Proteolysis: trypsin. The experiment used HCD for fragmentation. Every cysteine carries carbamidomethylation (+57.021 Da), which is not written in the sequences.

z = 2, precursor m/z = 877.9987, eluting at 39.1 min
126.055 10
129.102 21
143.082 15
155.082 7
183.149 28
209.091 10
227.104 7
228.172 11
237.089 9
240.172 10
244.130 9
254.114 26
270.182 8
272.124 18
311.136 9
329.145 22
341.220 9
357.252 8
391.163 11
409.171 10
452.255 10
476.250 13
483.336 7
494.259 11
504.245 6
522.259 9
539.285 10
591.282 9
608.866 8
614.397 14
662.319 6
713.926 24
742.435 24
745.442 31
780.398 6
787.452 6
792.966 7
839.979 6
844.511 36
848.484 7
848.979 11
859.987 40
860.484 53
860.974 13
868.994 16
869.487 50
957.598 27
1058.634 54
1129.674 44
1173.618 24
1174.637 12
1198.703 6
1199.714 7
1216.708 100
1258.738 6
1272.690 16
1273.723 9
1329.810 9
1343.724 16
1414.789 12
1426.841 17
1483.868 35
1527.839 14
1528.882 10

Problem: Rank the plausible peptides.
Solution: {"[Acetyl]-QTGPISATLVMTRPIK": "99%"}

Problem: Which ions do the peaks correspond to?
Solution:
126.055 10 n/a
129.102 21 y1-H2O
143.082 15 a1
155.082 7 internal-GP
183.149 28 n/a
209.091 10 n/a
227.104 7 n/a
228.172 11 n/a
237.089 9 n/a
240.172 10 n/a
244.130 9 a2
254.114 26 b2-H2O
270.182 8 n/a
272.124 18 b2
311.136 9 b3-H2O
329.145 22 b3
341.220 9 n/a
357.252 8 y3
391.163 11 n/a
409.171 10 b4-NH3
452.255 10 n/a
476.250 13 n/a
483.336 7 n/a
494.259 11 n/a
504.245 6 n/a
522.259 9 b5-NH3
539.285 10 b5
591.282 9 n/a
608.866 8 y11++
614.397 14 y5
662.319 6 n/a
713.926 24 y13++
742.435 24 y14++
745.442 31 y6
780.398 6 b8-H2O
787.452 6 n/a
792.966 7 y15++
839.979 6 n/a
844.511 36 y7
848.484 7 n/a
848.979 11 n/a
859.987 40 n/a
860.484 53 n/a
860.974 13 n/a
868.994 16 parent-H2O++
869.487 50 parent-NH3++
957.598 27 y8
1058.634 54 y9
1129.674 44 y10
1173.618 24 n/a
1174.637 12 n/a
1198.703 6 y11-H2O
1199.714 7 y11-H2O 13C
1216.708 100 y11
1258.738 6 n/a
1272.690 16 n/a
1273.723 9 n/a
1329.810 9 y12
1343.724 16 n/a
1414.789 12 n/a
1426.841 17 y13
1483.868 35 y14
1527.839 14 n/a
1528.882 10 n/a

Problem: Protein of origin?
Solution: Fibulin-5 (FBLN5, Q9UBX5), residues 396 to 411.

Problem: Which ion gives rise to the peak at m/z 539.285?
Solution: Peak at m/z 539.285, assigned b5: the first 5 residues (QTGPI), charge 1+.

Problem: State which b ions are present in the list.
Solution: b2, b3 and b5.